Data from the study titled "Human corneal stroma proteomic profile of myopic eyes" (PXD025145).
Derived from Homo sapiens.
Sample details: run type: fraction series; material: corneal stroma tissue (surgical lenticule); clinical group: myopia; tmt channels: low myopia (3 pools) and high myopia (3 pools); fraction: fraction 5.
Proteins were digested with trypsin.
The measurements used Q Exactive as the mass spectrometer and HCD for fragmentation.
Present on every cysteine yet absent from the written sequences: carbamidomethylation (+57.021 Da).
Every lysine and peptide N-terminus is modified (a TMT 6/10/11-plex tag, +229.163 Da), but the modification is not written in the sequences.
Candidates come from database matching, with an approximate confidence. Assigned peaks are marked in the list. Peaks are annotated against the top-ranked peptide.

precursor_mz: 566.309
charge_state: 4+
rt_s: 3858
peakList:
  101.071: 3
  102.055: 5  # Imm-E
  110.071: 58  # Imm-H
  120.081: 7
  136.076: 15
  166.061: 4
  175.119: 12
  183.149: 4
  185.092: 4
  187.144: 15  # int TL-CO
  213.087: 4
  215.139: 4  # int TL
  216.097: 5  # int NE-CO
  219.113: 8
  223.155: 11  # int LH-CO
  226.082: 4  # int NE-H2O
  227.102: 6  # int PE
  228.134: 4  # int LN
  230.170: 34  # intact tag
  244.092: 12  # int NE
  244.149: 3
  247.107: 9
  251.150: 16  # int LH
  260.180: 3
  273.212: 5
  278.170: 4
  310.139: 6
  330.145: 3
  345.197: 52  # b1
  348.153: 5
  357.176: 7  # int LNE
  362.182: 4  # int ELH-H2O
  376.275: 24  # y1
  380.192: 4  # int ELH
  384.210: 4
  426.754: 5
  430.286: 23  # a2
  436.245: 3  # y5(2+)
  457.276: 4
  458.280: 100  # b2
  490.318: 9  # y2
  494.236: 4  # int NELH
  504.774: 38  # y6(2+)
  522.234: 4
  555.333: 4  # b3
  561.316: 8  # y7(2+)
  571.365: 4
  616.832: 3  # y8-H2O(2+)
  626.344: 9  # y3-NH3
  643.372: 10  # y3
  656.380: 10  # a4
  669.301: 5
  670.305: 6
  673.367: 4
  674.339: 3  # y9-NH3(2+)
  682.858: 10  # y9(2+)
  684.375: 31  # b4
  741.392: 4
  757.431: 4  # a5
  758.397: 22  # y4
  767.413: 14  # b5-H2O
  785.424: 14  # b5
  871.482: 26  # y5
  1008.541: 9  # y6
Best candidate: DLPETLNELHLDH[Oxidation]NK
Conf.: highly likely
Mods: oxidation on H13
Elemental formula: C93[13C]8H162N24[15N]2O32
Calculated mass: 2261.2058 Da
Explained intensity: 82%
Backbone bonds with an ion: 13 of 14
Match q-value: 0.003
Source protein: Biglycan (BGN, P21810)
Residues: 226-240
Taxon: Homo sapiens
Measured neutral mass: 2261.207 Da
Order not shown by the fragments: N7-E8